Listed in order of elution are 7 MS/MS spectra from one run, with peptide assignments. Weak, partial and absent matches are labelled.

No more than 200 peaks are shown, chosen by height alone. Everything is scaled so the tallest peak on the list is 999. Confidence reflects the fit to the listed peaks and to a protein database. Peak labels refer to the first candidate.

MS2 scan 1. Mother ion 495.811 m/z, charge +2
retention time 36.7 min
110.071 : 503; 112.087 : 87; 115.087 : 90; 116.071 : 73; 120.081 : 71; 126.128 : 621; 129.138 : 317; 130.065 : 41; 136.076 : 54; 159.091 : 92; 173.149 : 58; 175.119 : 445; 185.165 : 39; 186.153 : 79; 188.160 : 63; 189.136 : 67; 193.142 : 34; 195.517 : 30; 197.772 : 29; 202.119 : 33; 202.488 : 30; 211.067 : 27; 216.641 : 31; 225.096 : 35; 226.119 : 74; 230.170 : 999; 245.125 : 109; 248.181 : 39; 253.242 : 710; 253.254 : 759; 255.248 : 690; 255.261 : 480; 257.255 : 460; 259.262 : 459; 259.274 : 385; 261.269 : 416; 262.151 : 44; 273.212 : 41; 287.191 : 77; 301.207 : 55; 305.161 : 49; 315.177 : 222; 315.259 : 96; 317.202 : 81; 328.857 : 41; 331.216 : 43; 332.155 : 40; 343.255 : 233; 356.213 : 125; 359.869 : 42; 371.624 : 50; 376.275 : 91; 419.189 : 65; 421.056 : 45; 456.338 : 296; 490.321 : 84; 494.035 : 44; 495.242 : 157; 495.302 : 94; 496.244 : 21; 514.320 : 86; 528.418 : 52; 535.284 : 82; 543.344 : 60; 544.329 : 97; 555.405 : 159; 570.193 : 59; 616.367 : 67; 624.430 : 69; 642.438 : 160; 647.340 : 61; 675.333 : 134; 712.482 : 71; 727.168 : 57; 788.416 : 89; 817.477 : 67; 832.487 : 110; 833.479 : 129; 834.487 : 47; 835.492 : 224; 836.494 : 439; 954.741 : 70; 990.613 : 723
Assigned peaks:
175.119 → y1
262.151 → y2
535.284 → y5
343.255 → b1
456.338 → b2
555.405 → b3
642.438 → b4
245.125 → y2-NH3
332.155 → y3-NH3
419.189 → y4-NH3
624.430 → b4-H2O
315.259 → a1
990.613 → precursor
112.087 → Imm-R-NH3
230.170 → tag ion
126.128 → reporter
129.138 → reporter
Best match: [+229.1629]-LLVSSSR
ID confidence: tentative
Next best: [+229.1629]-ILVSSSR [tentative]

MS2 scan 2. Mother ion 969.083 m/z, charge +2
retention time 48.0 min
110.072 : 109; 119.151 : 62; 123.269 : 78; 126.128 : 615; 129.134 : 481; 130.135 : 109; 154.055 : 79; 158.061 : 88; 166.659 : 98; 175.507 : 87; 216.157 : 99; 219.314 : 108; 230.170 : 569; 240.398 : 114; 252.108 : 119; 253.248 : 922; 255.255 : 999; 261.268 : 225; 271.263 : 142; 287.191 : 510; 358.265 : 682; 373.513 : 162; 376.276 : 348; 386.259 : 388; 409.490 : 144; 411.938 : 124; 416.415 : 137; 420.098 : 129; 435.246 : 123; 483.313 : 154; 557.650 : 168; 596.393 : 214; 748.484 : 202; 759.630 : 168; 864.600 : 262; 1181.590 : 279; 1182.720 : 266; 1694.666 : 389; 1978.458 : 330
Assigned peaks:
376.276 → y1
748.484 → y5
287.191 → b1
386.259 → b2
483.313 → b3
596.393 → b4
358.265 → a2
110.072 → Imm-H
230.170 → tag ion
126.128 → reporter
129.134 → reporter
130.135 → reporter
Best match: [+229.1629]-GVPLTQHNLVSSVK[+229.1629]
ID confidence: good

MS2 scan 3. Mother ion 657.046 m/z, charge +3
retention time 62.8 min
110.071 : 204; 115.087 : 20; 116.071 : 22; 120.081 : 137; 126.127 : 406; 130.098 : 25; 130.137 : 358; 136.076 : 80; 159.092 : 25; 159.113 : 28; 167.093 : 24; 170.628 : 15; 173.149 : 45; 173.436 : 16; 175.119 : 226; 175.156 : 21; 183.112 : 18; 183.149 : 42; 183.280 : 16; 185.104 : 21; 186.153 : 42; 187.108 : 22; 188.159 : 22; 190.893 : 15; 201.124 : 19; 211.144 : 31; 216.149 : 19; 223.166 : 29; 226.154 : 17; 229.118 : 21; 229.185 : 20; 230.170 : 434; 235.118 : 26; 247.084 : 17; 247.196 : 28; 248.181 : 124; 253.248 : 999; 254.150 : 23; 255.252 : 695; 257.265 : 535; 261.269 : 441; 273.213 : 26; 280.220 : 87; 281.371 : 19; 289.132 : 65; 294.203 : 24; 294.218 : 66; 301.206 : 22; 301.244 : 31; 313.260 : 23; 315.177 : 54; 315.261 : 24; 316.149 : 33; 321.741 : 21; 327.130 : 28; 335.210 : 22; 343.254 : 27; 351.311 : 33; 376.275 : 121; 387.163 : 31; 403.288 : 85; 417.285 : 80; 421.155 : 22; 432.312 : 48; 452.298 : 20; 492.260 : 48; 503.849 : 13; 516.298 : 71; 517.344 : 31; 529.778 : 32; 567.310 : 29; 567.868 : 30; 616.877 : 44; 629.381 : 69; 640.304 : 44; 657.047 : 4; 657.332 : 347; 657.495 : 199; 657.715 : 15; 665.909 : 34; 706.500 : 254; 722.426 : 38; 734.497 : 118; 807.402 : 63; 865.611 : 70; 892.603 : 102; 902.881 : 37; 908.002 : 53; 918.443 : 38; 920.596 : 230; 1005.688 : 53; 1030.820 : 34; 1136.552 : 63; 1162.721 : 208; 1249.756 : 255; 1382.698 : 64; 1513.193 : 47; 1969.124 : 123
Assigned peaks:
175.119 → y1
492.260 → y4
807.402 → y7
1136.552 → y10
1382.698 → y12
294.218 → b1^2
734.497 → b2
417.285 → b3^2
920.596 → b4
517.344 → b5^2
1162.721 → b6
1249.756 → b7
289.132 → y2-NH3
918.443 → y8-H2O
665.909 → b8-H2O^2
706.500 → a2
892.603 → a4
657.047 → precursor^3
1969.124 → precursor
316.149 → ESV internal
120.081 → Imm-F
230.170 → tag ion
126.127 → reporter
130.137 → reporter
Best match: [+229.1629]-K[+229.1629]FVSLESVESVMR
ID confidence: firm

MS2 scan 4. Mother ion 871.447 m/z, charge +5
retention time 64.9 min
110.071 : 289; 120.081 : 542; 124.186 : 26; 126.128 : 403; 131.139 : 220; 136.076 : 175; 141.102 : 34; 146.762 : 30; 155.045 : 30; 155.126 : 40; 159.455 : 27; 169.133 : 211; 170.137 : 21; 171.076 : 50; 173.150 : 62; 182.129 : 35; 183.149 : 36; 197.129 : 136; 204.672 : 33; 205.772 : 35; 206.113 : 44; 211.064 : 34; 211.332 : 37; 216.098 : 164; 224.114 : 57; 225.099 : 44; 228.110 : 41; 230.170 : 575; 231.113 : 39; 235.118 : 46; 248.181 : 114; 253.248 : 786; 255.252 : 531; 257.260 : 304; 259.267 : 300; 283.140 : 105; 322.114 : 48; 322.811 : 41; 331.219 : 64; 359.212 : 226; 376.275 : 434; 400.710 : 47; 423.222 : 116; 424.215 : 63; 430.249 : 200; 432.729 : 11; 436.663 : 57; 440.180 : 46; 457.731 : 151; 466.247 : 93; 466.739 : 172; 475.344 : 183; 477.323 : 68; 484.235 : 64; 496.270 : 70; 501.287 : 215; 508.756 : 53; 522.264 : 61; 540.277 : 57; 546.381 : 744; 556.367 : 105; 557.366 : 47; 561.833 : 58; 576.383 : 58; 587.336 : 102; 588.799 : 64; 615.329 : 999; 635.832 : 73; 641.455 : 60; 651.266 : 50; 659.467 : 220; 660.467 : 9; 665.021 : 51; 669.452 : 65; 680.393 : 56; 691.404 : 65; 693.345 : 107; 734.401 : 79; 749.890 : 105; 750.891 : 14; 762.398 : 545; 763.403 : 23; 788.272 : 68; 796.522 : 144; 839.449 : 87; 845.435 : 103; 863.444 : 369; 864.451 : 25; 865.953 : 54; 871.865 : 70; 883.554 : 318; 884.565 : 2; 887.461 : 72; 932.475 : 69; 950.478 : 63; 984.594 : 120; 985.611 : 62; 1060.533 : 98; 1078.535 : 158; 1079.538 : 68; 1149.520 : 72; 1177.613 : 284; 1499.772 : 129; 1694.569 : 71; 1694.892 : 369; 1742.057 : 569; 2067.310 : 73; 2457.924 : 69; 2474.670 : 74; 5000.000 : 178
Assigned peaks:
376.275 → y1
475.344 → y2
546.381 → y3
659.467 → y4
796.522 → y5
883.554 → y6
984.594 → y7
635.832 → y9^2
693.345 → y10^2
749.890 → y11^2
1694.892 → y13
359.212 → b1
430.249 → b2
501.287 → b3
615.329 → b4
762.398 → b5
863.444 → b6
950.478 → b7
1078.535 → b8
1177.613 → b9
641.455 → y4-H2O
845.435 → b6-H2O
1060.533 → b8-H2O
331.219 → a1
587.336 → a4
734.401 → a5
169.133 → PV-CO internal
197.129 → PV internal
216.098 → SQ internal
225.099 → SH internal
235.118 → HP internal
283.140 → PGQ internal
110.071 → Imm-H
120.081 → Imm-F
136.076 → Imm-Y
230.170 → tag ion
126.128 → reporter
131.139 → reporter
170.137 → PV-CO internal 13C
660.467 → y4 13C
763.403 → b5 13C
864.451 → b6 13C
884.565 → y6 13C
1079.538 → b8 13C
Best match: [+229.1629]-EAANFTSQVIIM[+15.9949]NHPGQIGNGYAPVLDC[+45.9877]HTSHIAVK[+229.1629]
ID confidence: good

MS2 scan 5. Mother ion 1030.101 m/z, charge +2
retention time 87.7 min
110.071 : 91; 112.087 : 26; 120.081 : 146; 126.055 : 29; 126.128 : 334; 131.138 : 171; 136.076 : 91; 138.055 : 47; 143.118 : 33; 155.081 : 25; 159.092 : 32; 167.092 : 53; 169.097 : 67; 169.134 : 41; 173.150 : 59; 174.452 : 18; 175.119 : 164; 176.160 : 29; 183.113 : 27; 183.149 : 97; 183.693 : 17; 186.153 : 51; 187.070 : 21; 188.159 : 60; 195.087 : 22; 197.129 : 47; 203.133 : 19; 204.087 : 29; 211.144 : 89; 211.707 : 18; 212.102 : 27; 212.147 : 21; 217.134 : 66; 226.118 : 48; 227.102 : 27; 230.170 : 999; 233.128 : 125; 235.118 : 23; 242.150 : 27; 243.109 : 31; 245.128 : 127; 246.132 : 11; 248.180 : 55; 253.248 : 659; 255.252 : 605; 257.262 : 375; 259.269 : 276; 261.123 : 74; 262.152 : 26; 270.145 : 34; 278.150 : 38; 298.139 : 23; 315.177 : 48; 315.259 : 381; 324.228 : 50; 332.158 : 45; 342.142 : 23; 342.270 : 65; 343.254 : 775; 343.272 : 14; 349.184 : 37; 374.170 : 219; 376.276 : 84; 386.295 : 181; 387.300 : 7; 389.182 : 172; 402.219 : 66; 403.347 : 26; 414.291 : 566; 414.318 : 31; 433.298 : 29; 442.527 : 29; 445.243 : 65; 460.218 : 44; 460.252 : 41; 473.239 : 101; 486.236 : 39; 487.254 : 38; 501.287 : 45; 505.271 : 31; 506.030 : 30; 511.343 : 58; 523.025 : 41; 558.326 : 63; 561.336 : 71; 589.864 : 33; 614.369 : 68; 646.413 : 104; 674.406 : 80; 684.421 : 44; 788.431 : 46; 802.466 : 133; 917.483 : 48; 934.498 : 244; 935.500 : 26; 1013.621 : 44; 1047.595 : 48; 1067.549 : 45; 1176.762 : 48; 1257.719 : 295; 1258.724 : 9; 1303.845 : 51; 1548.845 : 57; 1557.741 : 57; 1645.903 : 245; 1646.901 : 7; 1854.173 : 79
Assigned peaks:
175.119 → y1
262.152 → y2
349.184 → y3
561.336 → y5
934.498 → y8
1257.719 → y11
1548.845 → y13
1645.903 → y14
343.254 → b1
414.291 → b2
511.343 → b3
674.406 → b4
802.466 → b5
332.158 → y3-NH3
445.243 → y4-NH3
315.259 → a1
386.295 → a2
646.413 → a4
324.228 → PIL internal
374.170 → PFE internal
389.182 → PYQ internal
460.218 → APYQ internal
473.239 → PFEV internal
486.236 → PYQP internal
487.254 → LPFE internal
112.087 → Imm-R-NH3
120.081 → Imm-F
136.076 → Imm-Y
230.170 → tag ion
126.128 → reporter
131.138 → reporter
387.300 → a2 13C
935.500 → y8 13C
1258.724 → y11 13C
1646.901 → y14 13C
Best match: [+229.1629]-LAPYQPILPFEVLSSR
ID confidence: good

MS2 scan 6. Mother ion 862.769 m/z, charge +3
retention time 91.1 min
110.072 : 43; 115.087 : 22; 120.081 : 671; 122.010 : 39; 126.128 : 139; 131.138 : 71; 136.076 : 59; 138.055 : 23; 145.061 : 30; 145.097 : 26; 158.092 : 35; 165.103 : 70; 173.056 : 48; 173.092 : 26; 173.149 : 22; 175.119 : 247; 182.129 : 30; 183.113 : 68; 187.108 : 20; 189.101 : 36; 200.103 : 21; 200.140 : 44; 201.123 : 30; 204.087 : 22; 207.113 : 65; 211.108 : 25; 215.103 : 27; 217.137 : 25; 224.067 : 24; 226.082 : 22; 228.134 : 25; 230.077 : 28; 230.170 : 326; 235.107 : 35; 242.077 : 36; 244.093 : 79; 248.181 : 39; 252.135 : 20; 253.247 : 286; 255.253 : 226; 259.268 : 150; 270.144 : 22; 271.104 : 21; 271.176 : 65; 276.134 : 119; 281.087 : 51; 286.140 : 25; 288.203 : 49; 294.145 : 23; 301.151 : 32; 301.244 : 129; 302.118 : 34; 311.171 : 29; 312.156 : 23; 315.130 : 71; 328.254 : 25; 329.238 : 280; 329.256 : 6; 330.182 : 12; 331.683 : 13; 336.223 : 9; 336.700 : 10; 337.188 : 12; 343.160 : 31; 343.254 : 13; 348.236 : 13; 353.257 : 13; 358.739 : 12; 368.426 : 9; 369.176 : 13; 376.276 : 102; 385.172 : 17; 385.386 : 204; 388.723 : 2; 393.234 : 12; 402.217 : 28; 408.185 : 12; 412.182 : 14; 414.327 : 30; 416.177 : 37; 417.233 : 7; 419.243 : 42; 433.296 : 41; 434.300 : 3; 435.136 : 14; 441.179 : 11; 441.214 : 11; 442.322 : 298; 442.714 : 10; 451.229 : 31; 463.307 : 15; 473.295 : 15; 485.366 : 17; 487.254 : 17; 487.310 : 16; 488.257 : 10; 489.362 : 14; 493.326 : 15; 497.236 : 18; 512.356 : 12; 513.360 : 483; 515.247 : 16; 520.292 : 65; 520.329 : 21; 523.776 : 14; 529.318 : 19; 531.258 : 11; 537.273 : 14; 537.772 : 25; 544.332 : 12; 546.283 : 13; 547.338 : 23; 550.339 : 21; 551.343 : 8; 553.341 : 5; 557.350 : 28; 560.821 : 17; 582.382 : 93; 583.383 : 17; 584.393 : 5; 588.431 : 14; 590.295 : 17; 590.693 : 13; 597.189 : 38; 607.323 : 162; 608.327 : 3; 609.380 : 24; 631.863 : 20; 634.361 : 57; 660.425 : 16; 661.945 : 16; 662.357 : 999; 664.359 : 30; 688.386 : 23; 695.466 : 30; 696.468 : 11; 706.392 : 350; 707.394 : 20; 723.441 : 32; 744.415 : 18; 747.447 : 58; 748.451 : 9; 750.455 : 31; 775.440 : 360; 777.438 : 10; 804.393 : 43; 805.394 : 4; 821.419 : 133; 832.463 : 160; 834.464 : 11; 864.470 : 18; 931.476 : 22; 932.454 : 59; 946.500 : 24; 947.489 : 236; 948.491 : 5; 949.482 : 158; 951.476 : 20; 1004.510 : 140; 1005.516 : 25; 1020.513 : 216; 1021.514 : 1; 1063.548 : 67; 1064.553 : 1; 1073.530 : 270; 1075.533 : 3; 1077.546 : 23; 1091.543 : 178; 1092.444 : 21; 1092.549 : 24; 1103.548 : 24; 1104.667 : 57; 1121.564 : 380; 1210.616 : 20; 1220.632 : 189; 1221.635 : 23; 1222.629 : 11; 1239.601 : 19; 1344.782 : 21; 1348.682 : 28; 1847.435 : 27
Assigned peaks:
175.119 → y1
288.203 → y2
419.243 → y3
520.292 → y4
607.323 → y5
706.392 → y6
821.419 → y7
949.482 → y8
1020.513 → y9
1121.564 → y10
1220.632 → y11
1348.682 → y12
329.238 → b1
442.322 → b2
513.360 → b3
662.357 → b4
775.440 → b5
832.463 → b6
947.489 → b7
1004.510 → b8
1091.543 → b9
158.092 → y1-NH3
271.176 → y2-NH3
402.217 → y3-NH3
252.135 → y4-NH3^2
590.295 → y5-NH3
688.386 → y6-H2O
804.393 → y7-NH3
932.454 → y8-NH3
1103.548 → y10-H2O
1073.530 → b9-H2O
301.244 → a1
414.327 → a2
485.366 → a3
634.361 → a4
747.447 → a5
1063.548 → a9
145.061 → GS internal
145.097 → TA-CO internal
173.056 → GD internal
173.092 → TA internal
183.113 → VT-H2O internal
187.108 → VS internal
200.103 → AQ internal
200.140 → QV-CO internal
201.123 → VT internal
207.113 → SF-CO internal
215.103 → DV internal
228.134 → QV internal
230.077 → GDG internal
235.107 → SF internal
244.093 → QD internal
276.134 → FQ internal
286.140 → IGD internal
301.151 → TAQ internal
315.130 → AQD internal
343.160 → QDV internal
416.177 → TAQD internal
435.136 → C[+45.9877]IGD internal
120.081 → Imm-F
230.170 → tag ion
126.128 → reporter
131.138 → reporter
608.327 → y5 13C
707.394 → y6 13C
748.451 → a5 13C
805.394 → y7-NH3 13C
948.491 → b7 13C
1005.516 → b8 13C
1021.514 → y9 13C
1064.553 → a9 13C
1092.549 → b9 13C
1221.635 → y11 13C
1222.629 → y11 13C2
Best match: [+229.1629]-VIAC[+45.9877]IGDGSFQVTAQDVSTMLR
ID confidence: good

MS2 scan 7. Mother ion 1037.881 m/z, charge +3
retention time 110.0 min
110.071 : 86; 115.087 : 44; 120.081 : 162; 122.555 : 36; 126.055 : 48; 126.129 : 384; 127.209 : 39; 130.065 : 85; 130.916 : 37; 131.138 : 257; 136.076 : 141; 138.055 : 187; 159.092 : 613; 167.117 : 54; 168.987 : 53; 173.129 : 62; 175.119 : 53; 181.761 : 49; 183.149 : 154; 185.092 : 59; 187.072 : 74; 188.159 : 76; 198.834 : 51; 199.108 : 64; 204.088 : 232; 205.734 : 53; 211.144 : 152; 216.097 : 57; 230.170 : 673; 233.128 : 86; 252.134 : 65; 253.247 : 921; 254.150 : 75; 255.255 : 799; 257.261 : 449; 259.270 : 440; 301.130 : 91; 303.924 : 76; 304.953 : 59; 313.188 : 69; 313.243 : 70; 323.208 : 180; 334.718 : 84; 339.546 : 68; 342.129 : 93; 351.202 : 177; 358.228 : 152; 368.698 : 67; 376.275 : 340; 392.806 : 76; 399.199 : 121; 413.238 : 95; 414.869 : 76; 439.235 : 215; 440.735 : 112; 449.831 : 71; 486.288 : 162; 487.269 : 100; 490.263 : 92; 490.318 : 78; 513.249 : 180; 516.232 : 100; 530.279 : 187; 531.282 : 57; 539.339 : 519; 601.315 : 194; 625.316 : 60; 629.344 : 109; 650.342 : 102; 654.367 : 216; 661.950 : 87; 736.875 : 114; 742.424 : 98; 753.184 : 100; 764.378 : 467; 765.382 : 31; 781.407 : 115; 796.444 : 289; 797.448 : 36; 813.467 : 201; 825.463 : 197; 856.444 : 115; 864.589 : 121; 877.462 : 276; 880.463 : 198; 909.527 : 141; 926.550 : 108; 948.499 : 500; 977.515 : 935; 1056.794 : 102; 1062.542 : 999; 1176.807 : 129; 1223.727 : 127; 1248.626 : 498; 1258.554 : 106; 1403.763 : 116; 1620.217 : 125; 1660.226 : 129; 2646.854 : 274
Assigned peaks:
376.275 → y1
539.339 → y2
654.367 → y3
880.463 → y5
440.735 → y5^2
977.515 → y6
358.228 → b1
487.269 → b2
601.315 → b3
764.378 → b4
877.462 → b5
948.499 → b6
1062.542 → b7
1248.626 → b8
313.188 → IQA internal
342.129 → PED internal
120.081 → Imm-F
136.076 → Imm-Y
159.092 → Imm-W
230.170 → tag ion
126.129 → reporter
131.138 → reporter
765.382 → b4 13C
Best match: [+229.1629]-QENYLANWIQALFNSLPPEDYK[+229.1629]
ID confidence: firm

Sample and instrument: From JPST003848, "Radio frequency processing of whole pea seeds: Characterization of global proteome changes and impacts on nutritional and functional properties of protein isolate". The specimen is from Lathyrus oleraceus subsp. oleraceus. Experimental condition: material: seed protein isolate. Enzyme: trypsin. Spectra from Q Exactive.